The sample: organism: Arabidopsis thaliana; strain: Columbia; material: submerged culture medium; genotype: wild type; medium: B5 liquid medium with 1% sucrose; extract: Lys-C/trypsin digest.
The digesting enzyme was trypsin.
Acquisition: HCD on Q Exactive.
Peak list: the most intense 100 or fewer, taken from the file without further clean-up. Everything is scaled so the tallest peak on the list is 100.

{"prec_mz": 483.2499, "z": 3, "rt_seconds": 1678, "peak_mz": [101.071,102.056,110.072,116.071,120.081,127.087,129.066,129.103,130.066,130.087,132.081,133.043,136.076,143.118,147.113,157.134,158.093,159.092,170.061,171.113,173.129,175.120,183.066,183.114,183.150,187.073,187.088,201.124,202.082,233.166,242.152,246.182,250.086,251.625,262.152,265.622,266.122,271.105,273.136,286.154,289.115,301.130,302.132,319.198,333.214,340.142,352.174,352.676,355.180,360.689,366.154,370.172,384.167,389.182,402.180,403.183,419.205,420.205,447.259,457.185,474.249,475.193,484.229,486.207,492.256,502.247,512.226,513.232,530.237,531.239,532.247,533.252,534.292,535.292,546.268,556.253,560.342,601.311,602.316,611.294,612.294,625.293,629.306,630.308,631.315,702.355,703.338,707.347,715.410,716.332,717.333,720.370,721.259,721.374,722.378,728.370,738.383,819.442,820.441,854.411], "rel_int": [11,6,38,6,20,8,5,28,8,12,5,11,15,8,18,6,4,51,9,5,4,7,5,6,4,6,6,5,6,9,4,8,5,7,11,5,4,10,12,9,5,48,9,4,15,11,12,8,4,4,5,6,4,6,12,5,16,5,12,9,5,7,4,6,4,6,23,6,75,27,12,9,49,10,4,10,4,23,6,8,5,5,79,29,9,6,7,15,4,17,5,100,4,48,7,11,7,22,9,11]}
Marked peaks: 147.113: y(1), 246.182: y(2), 333.214: y(3), 447.259: y(4), 534.292: y(5), 720.370: y(6), 360.689: y(6)(2+), 819.442: y(7), 301.130: b(2), 402.180: b(3), 530.237: b(4), 265.622: b(4)(2+), 629.306: b(5), 728.370: b(6), 129.103: y(1)-H2O, 130.087: y(1)-NH3, 702.355: y(6)-H2O, 703.338: y(6)-NH3, 352.174: y(6)-NH3(2+), 384.167: b(3)-H2O, 512.226: b(4)-H2O, 611.294: b(5)-H2O, 273.136: a(2), 601.311: a(5), 202.082: internal-SN, 271.105: internal-SNS-H2O, 286.154: internal-VW, 289.115: internal-SNS, 475.193: internal-WSNS, 101.071: immonium Q, 110.072: immonium H, 136.076: immonium Y, 159.092: immonium W, 302.132: b(2)+i, 352.676: y(6)-NH3(2+)+i, 403.183: b(3)+i, 513.232: b(4)-H2O+i, 531.239: b(4)+i, 535.292: y(5)+i, 602.316: a(5)+i, 612.294: b(5)-H2O+i, 630.308: b(5)+i, 631.315: b(5)+2i, 721.374: y(6)+i, 722.378: y(6)+2i, 820.441: y(7)+i
Candidate peptides:
- HYTQVVWSNSVK [99%]
Chemical formula: C66H98N18O19; Calculated monoisotopic mass: 1446.7256 Da; Precursor error: +1.6 ppm; Share of listed intensity explained: 71%; Bonds covered: 10 of 11; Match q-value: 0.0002; Neutral mass: 1446.728 Da; Residues whose order the peaks leave open: H1-Y2